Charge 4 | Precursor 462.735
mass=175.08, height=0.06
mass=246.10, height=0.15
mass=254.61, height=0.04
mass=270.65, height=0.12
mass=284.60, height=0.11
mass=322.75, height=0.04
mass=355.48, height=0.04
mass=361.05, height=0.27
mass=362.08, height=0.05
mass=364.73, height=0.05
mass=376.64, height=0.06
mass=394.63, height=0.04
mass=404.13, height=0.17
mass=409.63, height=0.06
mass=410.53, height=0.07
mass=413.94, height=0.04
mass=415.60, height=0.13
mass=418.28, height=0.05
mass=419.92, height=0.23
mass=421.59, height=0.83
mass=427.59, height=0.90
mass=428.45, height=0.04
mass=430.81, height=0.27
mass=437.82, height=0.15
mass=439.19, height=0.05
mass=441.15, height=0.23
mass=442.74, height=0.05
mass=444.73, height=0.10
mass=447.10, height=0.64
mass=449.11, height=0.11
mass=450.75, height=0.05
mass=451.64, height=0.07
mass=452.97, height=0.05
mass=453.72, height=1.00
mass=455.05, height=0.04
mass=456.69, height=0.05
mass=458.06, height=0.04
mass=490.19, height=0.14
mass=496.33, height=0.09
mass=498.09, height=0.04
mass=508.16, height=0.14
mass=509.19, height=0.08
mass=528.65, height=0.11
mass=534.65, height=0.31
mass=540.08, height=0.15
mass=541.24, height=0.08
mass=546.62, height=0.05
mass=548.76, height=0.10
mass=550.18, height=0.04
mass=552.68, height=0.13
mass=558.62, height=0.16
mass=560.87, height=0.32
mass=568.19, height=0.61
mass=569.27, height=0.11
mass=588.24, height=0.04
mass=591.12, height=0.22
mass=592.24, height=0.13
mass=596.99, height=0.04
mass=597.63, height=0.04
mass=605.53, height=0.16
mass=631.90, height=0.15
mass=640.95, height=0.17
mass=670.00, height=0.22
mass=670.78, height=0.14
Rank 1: (tmt)-GGSHPSTGPLHTEADR
Estimated probability: 99%
Not ruled out: n/a
Theoretical neutral mass: 1846.9125 Da; Matched intensity: 47%; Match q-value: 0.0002; Observed mass: 1846.911 Da; Order not fixed by the main ion series: G1-H4, P5-S6, T7-L10, A14-D15
Marked peaks: 175.08 y(1) | 284.60 b(4)++ | 361.05 y(3) | 362.08 y(3) 13C | 421.59 y(7)++ or y(12)-H2O+++ | 427.59 y(12)+++ or b(7)++ | 453.72 b(12)+++ | 490.19 y(4) | 548.76 y(10)++ | 550.18 b(4)-H2O | 560.87 b(10)++ | 568.19 b(4) | 569.27 b(4) 13C | 591.12 y(5) | 640.95 y(12)++

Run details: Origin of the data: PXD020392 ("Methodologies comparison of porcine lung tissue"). The sample was prepared from Sus scrofa domesticus. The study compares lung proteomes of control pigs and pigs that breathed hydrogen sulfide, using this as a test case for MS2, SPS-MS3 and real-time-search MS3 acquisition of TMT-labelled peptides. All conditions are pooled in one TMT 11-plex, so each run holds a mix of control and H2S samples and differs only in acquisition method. Sample details: material: lung tissue; tmt mix: control and hydrogen sulfide inhalation lung samples; fraction: fraction 4. Protein digestion was performed with trypsin. Mass spectrometer: Orbitrap Fusion Lumos. Fragmentation method: CID. Fragment tolerance: 0.5 m/z.